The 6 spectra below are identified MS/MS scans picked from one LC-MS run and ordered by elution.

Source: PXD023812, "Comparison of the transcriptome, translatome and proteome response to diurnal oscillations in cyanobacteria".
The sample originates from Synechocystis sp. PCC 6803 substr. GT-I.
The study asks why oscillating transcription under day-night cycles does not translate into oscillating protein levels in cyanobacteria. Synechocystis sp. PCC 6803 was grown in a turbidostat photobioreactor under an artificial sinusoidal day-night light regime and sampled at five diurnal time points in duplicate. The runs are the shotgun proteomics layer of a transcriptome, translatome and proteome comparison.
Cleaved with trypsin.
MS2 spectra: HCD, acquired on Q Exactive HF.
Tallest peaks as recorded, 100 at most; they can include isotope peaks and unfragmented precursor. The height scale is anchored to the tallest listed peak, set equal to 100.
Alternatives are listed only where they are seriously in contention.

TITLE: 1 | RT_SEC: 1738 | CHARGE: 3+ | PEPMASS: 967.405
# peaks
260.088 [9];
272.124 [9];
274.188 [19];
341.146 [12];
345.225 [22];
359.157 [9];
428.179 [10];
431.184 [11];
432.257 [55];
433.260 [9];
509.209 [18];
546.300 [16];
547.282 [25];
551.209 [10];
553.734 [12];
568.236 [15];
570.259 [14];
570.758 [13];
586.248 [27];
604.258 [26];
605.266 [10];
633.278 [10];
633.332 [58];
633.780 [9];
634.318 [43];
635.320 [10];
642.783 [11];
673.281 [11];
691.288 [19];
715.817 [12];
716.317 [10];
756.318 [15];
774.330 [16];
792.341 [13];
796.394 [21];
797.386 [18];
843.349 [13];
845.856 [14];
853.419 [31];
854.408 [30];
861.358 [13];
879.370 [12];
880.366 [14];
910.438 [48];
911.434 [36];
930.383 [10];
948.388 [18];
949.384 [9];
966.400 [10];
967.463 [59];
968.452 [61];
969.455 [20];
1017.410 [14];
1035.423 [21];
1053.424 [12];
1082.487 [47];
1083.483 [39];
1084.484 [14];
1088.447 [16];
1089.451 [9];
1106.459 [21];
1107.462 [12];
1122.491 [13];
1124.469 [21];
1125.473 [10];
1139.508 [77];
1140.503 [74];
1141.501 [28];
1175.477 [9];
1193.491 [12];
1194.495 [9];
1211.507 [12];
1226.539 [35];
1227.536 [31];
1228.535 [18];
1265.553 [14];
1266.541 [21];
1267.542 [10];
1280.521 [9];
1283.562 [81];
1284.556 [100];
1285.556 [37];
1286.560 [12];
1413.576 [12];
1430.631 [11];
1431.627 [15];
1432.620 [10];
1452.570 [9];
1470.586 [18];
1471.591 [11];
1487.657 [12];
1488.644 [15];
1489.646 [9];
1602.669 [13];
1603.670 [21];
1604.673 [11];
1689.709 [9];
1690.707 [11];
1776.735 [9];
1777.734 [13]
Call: SPSSSSASTSSSASSN(deam)GFGSGN(deam)GGGYSNSAVR 0.95
Molecular formula: C113H174N36O54
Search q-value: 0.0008
Protein's organism: Synechocystis sp.
Matched peaks:
- internal SN(deam)G, 260.088
- b3, 272.124
- y2, 274.188
- b4-18, 341.146
- y3, 345.225
- b4, 359.157
- b5-18, 428.179
- y4, 432.257
- y4 isotope, 433.260
- y5, 546.300
- y12^2+, 570.259
- y12^2+ isotope, 570.758
- b7-18, 586.248
- b7, 604.258
- b7 isotope, 605.266
- y14-18^2+, 633.278
- y6, 633.332
- y14-18^2+ isotope, 633.780
- b8-18, 673.281
- b8, 691.288
- y15^2+, 715.817
- y15^2+ isotope, 716.317
- b9-18, 774.330
- b9, 792.341
- y7, 796.394
- y8, 853.419
- b10-18, 861.358
- b10, 879.370
- y19-17^2+, 880.366
- y9, 910.438
- y9 isotope, 911.434
- b11-18, 948.388
- b11-18 isotope, 949.384
- b12-18, 1035.423
- b12, 1053.424
- y11, 1082.487
- y11 isotope, 1083.483
- y11 2nd isotope, 1084.484
- b13-18, 1106.459
- b13-18 isotope, 1107.462
- y12-17, 1122.491
- b13, 1124.469
- b13 isotope, 1125.473
- y12, 1139.508
- y12 isotope, 1140.503
- y12 2nd isotope, 1141.501
- b14-18, 1193.491
- b14-18 isotope, 1194.495
- b14, 1211.507
- y13, 1226.539
- y13 isotope, 1227.536
- y13 2nd isotope, 1228.535
- y14-18, 1265.553
- y14-17, 1266.541
- y14-17 isotope, 1267.542
- b15-18, 1280.521
- y14, 1283.562
- y14 isotope, 1284.556
- y14 2nd isotope, 1285.556
- y14 3rd isotope, 1286.560
- y15, 1430.631
- y15 isotope, 1431.627
- y15 2nd isotope, 1432.620
- b17-18, 1452.570
- b17, 1470.586
- b17 isotope, 1471.591
- y16, 1487.657
- y17, 1602.669
- y17 isotope, 1603.670
- y17 2nd isotope, 1604.673
- y18, 1689.709
- y18 isotope, 1690.707
- y19, 1776.735
- y19 isotope, 1777.734

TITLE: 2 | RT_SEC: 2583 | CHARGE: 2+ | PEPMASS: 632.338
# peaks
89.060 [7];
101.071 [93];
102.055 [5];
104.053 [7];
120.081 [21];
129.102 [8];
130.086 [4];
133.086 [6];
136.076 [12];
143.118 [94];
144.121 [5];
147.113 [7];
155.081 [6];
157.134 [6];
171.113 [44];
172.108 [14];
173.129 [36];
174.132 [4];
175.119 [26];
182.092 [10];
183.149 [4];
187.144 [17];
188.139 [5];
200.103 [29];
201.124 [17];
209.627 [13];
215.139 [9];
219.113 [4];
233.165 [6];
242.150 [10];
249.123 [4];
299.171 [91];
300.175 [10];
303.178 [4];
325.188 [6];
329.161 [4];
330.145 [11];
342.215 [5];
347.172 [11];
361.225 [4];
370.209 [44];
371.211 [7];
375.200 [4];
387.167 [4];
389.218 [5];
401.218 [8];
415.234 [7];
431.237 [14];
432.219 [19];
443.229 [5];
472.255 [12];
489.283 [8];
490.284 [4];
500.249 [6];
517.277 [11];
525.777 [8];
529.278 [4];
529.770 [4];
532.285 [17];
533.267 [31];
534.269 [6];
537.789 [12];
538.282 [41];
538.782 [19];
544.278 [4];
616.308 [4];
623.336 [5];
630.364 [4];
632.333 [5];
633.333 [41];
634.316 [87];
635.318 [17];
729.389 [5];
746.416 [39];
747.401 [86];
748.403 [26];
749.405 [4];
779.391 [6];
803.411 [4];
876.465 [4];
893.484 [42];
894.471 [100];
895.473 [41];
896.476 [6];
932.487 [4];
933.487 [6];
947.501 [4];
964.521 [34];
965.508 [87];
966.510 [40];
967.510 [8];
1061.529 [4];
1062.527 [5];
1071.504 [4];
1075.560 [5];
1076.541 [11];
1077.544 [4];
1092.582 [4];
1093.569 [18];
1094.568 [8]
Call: GIQAFLTTGAQ(deam)R 0.98
Molecular formula: C55H90N16O18
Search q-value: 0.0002
Protein's organism: Synechocystis sp.
Matched peaks:
- immonium Q, 101.071
- immonium F, 120.081
- a2, 143.118
- a2 isotope, 144.121
- b2, 171.113
- internal QA-28, 172.108
- y1, 175.119
- internal LT-28, 187.144
- internal QA, 200.103
- internal LT, 215.139
- internal AF, 219.113
- internal IQ, 242.150
- b3, 299.171
- b3 isotope, 300.175
- a4, 342.215
- internal QAF, 347.172
- b4, 370.209
- b4 isotope, 371.211
- y3, 375.200
- y4, 432.219
- a5, 489.283
- a5 isotope, 490.284
- b5-17, 500.249
- b5, 517.277
- y5, 533.267
- y5 isotope, 534.269
- y10-18^2+, 538.282
- y10-18^2+ isotope, 538.782
- y6-18, 616.308
- precursor-18^2+, 623.336
- b6, 630.364
- y6, 634.316
- y6 isotope, 635.318
- y7-18, 729.389
- y7, 747.401
- y7 isotope, 748.403
- y7 2nd isotope, 749.405
- y8-18, 876.465
- y8, 894.471
- y8 isotope, 895.473
- y8 2nd isotope, 896.476
- y9-18, 947.501
- y9, 965.508
- y9 isotope, 966.510
- y9 2nd isotope, 967.510
- y10-18, 1075.560
- y10-17, 1076.541
- y10-17 isotope, 1077.544
- y10, 1093.569
- y10 isotope, 1094.568

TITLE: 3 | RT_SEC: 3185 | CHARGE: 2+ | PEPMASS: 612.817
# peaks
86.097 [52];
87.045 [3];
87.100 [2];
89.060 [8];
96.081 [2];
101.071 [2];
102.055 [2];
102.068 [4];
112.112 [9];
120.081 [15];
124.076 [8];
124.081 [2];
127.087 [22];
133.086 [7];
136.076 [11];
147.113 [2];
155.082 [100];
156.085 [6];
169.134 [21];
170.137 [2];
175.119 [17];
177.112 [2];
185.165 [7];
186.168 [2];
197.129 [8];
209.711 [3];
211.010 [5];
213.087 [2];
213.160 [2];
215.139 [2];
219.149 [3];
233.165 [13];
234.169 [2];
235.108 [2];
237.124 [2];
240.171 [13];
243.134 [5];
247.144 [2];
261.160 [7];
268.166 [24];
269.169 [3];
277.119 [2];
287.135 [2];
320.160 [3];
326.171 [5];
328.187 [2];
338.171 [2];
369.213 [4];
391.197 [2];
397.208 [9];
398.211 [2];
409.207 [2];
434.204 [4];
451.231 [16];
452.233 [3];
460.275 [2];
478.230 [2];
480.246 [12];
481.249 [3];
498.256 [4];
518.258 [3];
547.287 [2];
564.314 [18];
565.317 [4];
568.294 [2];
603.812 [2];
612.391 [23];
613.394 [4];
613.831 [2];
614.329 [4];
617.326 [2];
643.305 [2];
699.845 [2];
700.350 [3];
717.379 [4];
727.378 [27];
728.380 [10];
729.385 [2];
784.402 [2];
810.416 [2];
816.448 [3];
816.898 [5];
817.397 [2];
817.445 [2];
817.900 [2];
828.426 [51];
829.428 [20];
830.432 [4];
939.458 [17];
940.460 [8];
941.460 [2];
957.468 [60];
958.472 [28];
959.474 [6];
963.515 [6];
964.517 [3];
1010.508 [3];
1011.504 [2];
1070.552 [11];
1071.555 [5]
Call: (+26)-AGIETYLFER 0.90
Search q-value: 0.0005
Protein's organism: Synechocystis sp.
Matched peaks:
- immonium L/I, 86.097
- immonium L/I isotope, 87.100
- immonium E, 102.055
- immonium F, 120.081
- a2, 127.087
- immonium Y, 136.076
- b2, 155.082
- b2 isotope, 156.085
- y1, 175.119
- internal IE-28, 215.139
- internal LF-28, 233.165
- internal LF-28 isotope, 234.169
- a3, 240.171
- internal IE, 243.134
- internal LF, 261.160
- b3, 268.166
- b3 isotope, 269.169
- internal FE, 277.119
- y2-17, 287.135
- a4, 369.213
- b4, 397.208
- b4 isotope, 398.211
- y3-17, 434.204
- y3, 451.231
- y3 isotope, 452.233
- b5-18, 480.246
- b5-18 isotope, 481.249
- b5, 498.256
- y4-17, 547.287
- y4, 564.314
- y4 isotope, 565.317
- precursor-18^2+, 603.812
- b6-18, 643.305
- y5, 727.378
- y5 isotope, 728.380
- y5 2nd isotope, 729.385
- y6-18, 810.416
- y6, 828.426
- y6 isotope, 829.428
- y6 2nd isotope, 830.432
- y7-18, 939.458
- y7-18 isotope, 940.460
- y7-18 2nd isotope, 941.460
- y7, 957.468
- y7 isotope, 958.472
- y7 2nd isotope, 959.474
- y8, 1070.552
- y8 isotope, 1071.555

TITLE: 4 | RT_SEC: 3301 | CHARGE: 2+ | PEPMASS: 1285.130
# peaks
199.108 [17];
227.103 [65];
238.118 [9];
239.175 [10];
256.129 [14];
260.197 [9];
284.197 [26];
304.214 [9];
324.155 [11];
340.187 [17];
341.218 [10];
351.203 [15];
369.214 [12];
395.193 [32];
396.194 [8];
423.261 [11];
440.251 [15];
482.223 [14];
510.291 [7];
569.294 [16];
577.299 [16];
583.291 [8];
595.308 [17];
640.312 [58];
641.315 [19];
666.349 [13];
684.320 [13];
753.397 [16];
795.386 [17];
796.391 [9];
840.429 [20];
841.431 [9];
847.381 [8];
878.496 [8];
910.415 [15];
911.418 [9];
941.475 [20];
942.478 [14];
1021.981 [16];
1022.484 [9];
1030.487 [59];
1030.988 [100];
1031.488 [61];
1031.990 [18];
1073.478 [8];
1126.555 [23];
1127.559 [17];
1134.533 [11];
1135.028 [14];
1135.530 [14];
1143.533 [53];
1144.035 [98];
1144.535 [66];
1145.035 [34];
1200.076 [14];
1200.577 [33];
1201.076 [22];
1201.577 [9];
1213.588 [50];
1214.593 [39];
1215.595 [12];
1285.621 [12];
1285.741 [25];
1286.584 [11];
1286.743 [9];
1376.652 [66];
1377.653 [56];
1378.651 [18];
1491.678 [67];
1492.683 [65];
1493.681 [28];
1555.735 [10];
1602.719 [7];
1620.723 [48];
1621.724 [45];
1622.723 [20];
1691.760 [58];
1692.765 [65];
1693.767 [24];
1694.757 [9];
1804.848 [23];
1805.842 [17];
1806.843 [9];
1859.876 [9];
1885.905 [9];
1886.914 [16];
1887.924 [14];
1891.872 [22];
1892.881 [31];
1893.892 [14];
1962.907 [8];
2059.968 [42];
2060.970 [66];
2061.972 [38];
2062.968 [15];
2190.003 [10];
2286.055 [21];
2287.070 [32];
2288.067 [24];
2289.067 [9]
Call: AVLPEPASLAEN(deam)YSGQTSIGC(cam)YIK 0.99
Molecular formula: C113H177N27O39S
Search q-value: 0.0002
Protein's organism: Synechocystis sp.
Matched peaks:
- internal PE-28, 199.108
- internal PE, 227.103
- internal PAS-18, 238.118
- internal PAS, 256.129
- y2, 260.197
- b3, 284.197
- internal PEP, 324.155
- internal LPE, 340.187
- internal PASL, 369.214
- internal PEPA, 395.193
- internal PEPA isotope, 396.194
- y3, 423.261
- internal PASLA, 440.251
- internal PEPAS, 482.223
- b5, 510.291
- internal PASLAE, 569.294
- y4, 583.291
- internal PEPASL, 595.308
- y5, 640.312
- y5 isotope, 641.315
- y6, 753.397
- y7, 840.429
- y7 isotope, 841.431
- b9, 878.496
- y8, 941.475
- y8 isotope, 942.478
- y19-17^2+, 1021.981
- y19-17^2+ isotope, 1022.484
- y19^2+, 1030.487
- y19^2+ isotope, 1030.988
- y19^2+ 2nd isotope, 1031.488
- y19^2+ 3rd isotope, 1031.990
- y10, 1126.555
- y10 isotope, 1127.559
- y21-18^2+, 1134.533
- y21-18^2+ isotope, 1135.028
- y21-18^2+ 2nd isotope, 1135.530
- y21^2+, 1143.533
- y21^2+ isotope, 1144.035
- y21^2+ 2nd isotope, 1144.535
- y21^2+ 3rd isotope, 1145.035
- y22^2+, 1200.076
- y22^2+ isotope, 1200.577
- y22^2+ 2nd isotope, 1201.076
- y22^2+ 3rd isotope, 1201.577
- y11, 1213.588
- y11 isotope, 1214.593
- y11 2nd isotope, 1215.595
- y12, 1376.652
- y12 isotope, 1377.653
- y12 2nd isotope, 1378.651
- y13, 1491.678
- y13 isotope, 1492.683
- y13 2nd isotope, 1493.681
- y14-18, 1602.719
- y14, 1620.723
- y14 isotope, 1621.724
- y14 2nd isotope, 1622.723
- y15, 1691.760
- y15 isotope, 1692.765
- y15 2nd isotope, 1693.767
- y15 3rd isotope, 1694.757
- y16, 1804.848
- y16 isotope, 1805.842
- y16 2nd isotope, 1806.843
- y17, 1891.872
- y17 isotope, 1892.881
- y17 2nd isotope, 1893.892
- y18, 1962.907
- y19, 2059.968
- y19 isotope, 2060.970
- y19 2nd isotope, 2061.972
- y19 3rd isotope, 2062.968
- y21, 2286.055
- y21 isotope, 2287.070
- y21 2nd isotope, 2288.067
- y21 3rd isotope, 2289.067

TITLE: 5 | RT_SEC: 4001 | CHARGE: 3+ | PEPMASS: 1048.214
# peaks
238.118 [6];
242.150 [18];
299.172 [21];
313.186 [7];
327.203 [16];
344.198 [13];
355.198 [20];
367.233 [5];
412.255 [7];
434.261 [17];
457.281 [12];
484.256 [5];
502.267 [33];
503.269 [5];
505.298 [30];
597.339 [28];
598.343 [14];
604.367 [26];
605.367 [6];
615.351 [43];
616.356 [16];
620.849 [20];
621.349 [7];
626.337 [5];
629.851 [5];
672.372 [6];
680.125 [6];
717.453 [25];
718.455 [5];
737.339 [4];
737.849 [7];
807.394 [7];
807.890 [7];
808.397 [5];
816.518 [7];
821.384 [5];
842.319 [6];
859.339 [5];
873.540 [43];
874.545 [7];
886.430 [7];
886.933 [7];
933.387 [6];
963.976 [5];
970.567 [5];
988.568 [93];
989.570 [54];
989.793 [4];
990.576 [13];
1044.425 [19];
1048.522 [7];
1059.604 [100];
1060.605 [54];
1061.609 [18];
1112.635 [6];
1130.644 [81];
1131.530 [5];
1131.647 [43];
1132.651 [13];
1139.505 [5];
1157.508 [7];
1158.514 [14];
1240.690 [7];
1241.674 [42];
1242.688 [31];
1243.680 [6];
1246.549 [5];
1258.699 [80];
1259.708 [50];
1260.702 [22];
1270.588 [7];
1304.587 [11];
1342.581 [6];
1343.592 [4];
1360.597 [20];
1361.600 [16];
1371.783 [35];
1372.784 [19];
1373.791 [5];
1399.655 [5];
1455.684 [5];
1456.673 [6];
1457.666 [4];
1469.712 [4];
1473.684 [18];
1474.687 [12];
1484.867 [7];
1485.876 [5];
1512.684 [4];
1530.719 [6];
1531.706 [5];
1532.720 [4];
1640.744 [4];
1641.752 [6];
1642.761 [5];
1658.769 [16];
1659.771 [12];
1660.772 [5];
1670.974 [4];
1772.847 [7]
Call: GTPVFIGSGADEDNIGQLIQAAN(deam)GVIVASSLK 0.99
Molecular formula: C137H224N36O48
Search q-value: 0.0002
Protein's organism: Synechocystis sp.
Matched peaks:
- b3-18, 238.118
- internal QL, 242.150
- internal IGQ, 299.172
- internal IQA, 313.186
- a4, 327.203
- internal PVF, 344.198
- b4, 355.198
- internal IGQL, 412.255
- y4, 434.261
- internal PVFI, 457.281
- b5-18, 484.256
- b5, 502.267
- b5 isotope, 503.269
- y5, 505.298
- b6-18, 597.339
- b6-18 isotope, 598.343
- y6, 604.367
- y6 isotope, 605.367
- b6, 615.351
- b6 isotope, 616.356
- y13-18^2+, 620.849
- y13-18^2+ isotope, 621.349
- y13^2+, 629.851
- b7, 672.372
- y7, 717.453
- y7 isotope, 718.455
- y8, 816.518
- y9, 873.540
- y9 isotope, 874.545
- y10, 988.568
- y10 isotope, 989.570
- y10 2nd isotope, 990.576
- y11, 1059.604
- y11 isotope, 1060.605
- y11 2nd isotope, 1061.609
- y12-18, 1112.635
- y12, 1130.644
- b12, 1131.530
- y12 isotope, 1131.647
- y12 2nd isotope, 1132.651
- y13-18, 1240.690
- y13-17, 1241.674
- y13-17 isotope, 1242.688
- b13, 1246.549
- y13, 1258.699
- y13 isotope, 1259.708
- y13 2nd isotope, 1260.702
- b14-18, 1342.581
- b14-18 isotope, 1343.592
- b14, 1360.597
- b14 isotope, 1361.600
- y14, 1371.783
- y14 isotope, 1372.784
- y14 2nd isotope, 1373.791
- b15-18, 1455.684
- b15, 1473.684
- b15 isotope, 1474.687
- y15, 1484.867
- y15 isotope, 1485.876
- b16-18, 1512.684
- b16, 1530.719
- b17-18, 1640.744
- b17-17, 1641.752
- b17-17 isotope, 1642.761
- b17, 1658.769
- b17 isotope, 1659.771
- b17 2nd isotope, 1660.772

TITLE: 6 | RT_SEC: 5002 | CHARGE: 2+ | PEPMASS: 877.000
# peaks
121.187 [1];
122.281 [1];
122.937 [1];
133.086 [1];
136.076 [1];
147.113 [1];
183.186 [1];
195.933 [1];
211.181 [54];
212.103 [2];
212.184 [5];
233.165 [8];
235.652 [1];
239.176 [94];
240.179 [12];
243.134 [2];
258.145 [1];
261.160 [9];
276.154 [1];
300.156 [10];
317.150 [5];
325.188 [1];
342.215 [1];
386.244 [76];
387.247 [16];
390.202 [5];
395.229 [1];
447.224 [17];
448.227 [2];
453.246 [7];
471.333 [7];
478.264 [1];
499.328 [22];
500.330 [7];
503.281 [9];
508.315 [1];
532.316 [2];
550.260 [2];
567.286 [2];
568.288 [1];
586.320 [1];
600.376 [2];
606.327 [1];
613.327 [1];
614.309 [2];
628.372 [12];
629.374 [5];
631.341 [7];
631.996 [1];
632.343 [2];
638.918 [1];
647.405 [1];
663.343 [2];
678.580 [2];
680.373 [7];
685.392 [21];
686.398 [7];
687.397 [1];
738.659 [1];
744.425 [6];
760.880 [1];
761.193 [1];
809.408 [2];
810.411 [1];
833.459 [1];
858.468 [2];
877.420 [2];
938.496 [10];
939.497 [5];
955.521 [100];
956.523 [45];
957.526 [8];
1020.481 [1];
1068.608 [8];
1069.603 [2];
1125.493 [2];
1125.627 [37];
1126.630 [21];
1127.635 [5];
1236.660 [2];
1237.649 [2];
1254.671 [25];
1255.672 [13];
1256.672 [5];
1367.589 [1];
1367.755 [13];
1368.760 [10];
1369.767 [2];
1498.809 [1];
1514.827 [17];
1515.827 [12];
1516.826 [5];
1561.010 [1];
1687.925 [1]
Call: (+26)-VLFLEGLPNLQNLEK 0.90
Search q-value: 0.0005
Protein's organism: Synechocystis sp.
Matched peaks:
- y1, 147.113
- a2, 211.181
- internal PN, 212.103
- a2 isotope, 212.184
- internal LF-28, 233.165
- b2, 239.176
- b2 isotope, 240.179
- internal LE, 243.134
- y2-18, 258.145
- internal LF, 261.160
- y2, 276.154
- internal LEG, 300.156
- internal LPN, 325.188
- b3, 386.244
- b3 isotope, 387.247
- internal FLE, 390.202
- internal FLEG, 447.224
- internal FLEG isotope, 448.227
- internal PNLQ, 453.246
- a4, 471.333
- y8^2+, 478.264
- b4, 499.328
- b4 isotope, 500.330
- y4, 503.281
- internal PNLQN, 567.286
- internal PNLQN isotope, 568.288
- a5, 600.376
- y5-18, 613.327
- y5-17, 614.309
- b5, 628.372
- b5 isotope, 629.374
- y5, 631.341
- y5 isotope, 632.343
- internal PNLQNL, 680.373
- b6, 685.392
- b6 isotope, 686.398
- b6 2nd isotope, 687.397
- y6, 744.425
- y7, 858.468
- y8-17, 938.496
- y8-17 isotope, 939.497
- y8, 955.521
- y8 isotope, 956.523
- y8 2nd isotope, 957.526
- y9, 1068.608
- y9 isotope, 1069.603
- y10, 1125.627
- y10 isotope, 1126.630
- y10 2nd isotope, 1127.635
- y11-18, 1236.660
- y11, 1254.671
- y11 isotope, 1255.672
- y11 2nd isotope, 1256.672
- y12, 1367.755
- y12 isotope, 1368.760
- y12 2nd isotope, 1369.767
- y13, 1514.827
- y13 isotope, 1515.827
- y13 2nd isotope, 1516.826